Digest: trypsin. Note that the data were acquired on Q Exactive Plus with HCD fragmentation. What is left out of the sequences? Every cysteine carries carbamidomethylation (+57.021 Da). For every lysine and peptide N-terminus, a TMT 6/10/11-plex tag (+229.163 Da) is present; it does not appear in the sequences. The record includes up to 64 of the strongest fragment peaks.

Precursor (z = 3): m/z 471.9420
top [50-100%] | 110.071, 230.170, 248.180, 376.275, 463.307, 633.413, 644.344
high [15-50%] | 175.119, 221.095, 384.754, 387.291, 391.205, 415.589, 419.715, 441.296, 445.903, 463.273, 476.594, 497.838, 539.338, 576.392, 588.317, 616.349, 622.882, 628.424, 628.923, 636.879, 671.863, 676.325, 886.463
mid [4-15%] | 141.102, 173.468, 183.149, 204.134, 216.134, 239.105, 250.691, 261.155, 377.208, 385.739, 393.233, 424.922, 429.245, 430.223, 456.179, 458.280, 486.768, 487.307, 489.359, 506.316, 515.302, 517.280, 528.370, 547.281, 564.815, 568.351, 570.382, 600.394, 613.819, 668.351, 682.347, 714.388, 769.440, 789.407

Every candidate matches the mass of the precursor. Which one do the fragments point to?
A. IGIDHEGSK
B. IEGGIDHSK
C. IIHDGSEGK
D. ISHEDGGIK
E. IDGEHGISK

Answer: E
Matching b and y ions: 2 for A, 2 for B, 1 for C, 2 for D and 10 for E.

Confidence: 99%
Identified fragments: H immonium = 110.071, cleaved tag = 230.170, y1 = 376.275, y5++ = 385.739, b5++ = 391.205, b6++ = 419.715, b2 = 458.280, y2 = 463.307, a3 = 487.307, b3 = 515.302, y3 = 576.392, a4 = 616.349, y4 = 633.413, b4 = 644.344